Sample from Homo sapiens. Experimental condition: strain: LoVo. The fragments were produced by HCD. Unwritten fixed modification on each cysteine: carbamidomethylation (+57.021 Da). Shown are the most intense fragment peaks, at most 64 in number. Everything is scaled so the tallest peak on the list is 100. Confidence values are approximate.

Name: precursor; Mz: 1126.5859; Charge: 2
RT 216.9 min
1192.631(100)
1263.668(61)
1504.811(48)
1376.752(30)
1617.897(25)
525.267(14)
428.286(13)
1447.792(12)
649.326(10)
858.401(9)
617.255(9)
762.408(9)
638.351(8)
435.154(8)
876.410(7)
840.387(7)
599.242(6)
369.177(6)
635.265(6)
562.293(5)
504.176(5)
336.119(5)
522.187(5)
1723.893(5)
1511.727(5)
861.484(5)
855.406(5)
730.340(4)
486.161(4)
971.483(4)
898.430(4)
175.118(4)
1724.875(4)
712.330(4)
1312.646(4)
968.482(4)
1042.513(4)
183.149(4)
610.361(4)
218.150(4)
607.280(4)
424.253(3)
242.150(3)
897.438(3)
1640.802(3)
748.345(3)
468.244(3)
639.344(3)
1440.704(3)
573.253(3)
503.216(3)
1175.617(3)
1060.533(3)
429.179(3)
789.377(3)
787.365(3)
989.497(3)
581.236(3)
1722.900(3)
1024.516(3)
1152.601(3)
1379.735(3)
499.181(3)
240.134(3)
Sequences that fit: {"STMDSILGALAPYAVLSSSNVR": "99%"}
Chemical formula: C97H162N26O33S
Theoretical neutral mass: 2251.1518 Da
Explained intensity: 71%
Cleavages seen: 13 of 21
Protein: RNA-binding protein 10 (RBM10, P98175)
Location: 311-332
Taxon: Homo sapiens
Precursor neutral mass: 2251.157 Da
Peak identities:
1192.631	y11
1263.668	y12
1504.811	y15
1376.752	y13
1617.897	y16
1447.792	y14
649.326	y6
858.401	b9-H2O
617.255	b6-H2O
762.408	y7
435.154	b4
876.410	b9
635.265	b6
562.293	y5
504.176	b5-H2O
522.187	b5
861.484	y8
730.340	b7-H2O
971.483	b10-H2O
175.118	y1
1042.513	b11-H2O
607.280	a6
242.150	internal LGA
1175.617	y11-NH3
1060.533	b11
787.365	b8-H2O
989.497	b10